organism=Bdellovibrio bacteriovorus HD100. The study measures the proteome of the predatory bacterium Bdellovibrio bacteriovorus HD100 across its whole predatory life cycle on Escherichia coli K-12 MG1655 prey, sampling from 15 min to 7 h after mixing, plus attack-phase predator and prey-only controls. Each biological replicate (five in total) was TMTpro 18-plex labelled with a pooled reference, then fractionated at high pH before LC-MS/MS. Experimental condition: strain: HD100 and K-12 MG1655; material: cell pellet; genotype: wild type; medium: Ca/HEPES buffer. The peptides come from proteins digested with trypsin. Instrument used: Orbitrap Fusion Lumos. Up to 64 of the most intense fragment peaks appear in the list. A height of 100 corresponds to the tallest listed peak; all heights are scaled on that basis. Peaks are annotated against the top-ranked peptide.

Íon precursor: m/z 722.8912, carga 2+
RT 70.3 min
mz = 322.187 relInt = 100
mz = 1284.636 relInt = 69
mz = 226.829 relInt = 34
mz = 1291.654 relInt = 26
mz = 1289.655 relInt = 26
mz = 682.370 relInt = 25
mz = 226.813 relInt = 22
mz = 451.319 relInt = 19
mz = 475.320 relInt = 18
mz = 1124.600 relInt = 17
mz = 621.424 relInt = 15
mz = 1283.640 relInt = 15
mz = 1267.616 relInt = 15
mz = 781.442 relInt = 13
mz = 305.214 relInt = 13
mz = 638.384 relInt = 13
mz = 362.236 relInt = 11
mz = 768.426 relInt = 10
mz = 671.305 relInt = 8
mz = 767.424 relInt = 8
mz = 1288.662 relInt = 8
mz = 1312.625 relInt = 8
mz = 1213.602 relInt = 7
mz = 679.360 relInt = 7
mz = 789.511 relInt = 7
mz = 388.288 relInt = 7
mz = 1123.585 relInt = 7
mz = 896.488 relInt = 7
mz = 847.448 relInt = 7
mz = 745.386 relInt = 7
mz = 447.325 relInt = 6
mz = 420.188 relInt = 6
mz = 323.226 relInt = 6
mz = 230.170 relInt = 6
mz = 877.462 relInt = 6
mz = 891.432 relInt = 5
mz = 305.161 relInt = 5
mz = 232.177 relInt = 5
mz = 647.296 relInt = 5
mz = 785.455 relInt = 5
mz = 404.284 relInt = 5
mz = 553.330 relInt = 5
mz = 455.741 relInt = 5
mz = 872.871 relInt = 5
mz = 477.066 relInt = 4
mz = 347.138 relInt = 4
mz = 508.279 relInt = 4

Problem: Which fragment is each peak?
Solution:
m/z 322.187: y2
m/z 475.320: b2
m/z 305.214: cleaved tag
m/z 638.384: b3
m/z 362.236: b1
m/z 767.424: b4
m/z 1123.585: b7
m/z 447.325: a2
m/z 420.188: y3-NH3
m/z 305.161: y2-NH3

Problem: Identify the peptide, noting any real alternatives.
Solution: [TMTpro]-GIYEQLDFR
Certainty: 0.95

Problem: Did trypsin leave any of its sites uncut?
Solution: Zero.